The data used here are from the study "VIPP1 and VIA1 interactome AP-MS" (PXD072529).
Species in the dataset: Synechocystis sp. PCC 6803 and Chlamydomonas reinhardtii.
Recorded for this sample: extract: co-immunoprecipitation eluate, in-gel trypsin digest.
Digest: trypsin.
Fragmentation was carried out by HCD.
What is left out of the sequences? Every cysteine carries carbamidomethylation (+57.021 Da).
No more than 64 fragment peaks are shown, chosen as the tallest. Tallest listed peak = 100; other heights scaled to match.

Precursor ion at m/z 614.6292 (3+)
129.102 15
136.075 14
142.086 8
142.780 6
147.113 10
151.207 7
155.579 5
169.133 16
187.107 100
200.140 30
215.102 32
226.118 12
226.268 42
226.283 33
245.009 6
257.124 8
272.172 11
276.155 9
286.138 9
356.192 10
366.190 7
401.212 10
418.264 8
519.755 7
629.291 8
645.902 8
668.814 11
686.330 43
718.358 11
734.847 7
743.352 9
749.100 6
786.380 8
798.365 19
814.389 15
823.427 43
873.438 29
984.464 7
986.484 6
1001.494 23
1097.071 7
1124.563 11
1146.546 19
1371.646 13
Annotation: 147.113 [y1 +K], 276.155 [y2 +E], 798.365 [y6], 1146.546 [y9 +GYK], 1371.646 [y11 +PQ], 686.330 [y11 2+], 743.352 [y12 2+ +N], 814.389 [y14 2+ +AA], 215.102 [b2 +DV], 286.138 [b3 +A], 129.102 [y1-H2O], 629.291 [y10-NH3 2+], 187.107 [a2], 226.118 [PQ internal], 257.124 [AAN internal], 356.192 [VAAN internal], 136.075 [imm Y]
Suggested sequence: DVAANPQGYKPDFYEK
Match probability: 99%
Modified residues: none
Elemental formula: C84H120N20O27
Mass error: +1.4 ppm
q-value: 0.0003
Protein: MPN domain-containing protein (CHLRE_01g016050v5, A0A2K3E5Q8)
Protein positions: 2307-2322
Neutral mass: 1840.866 Da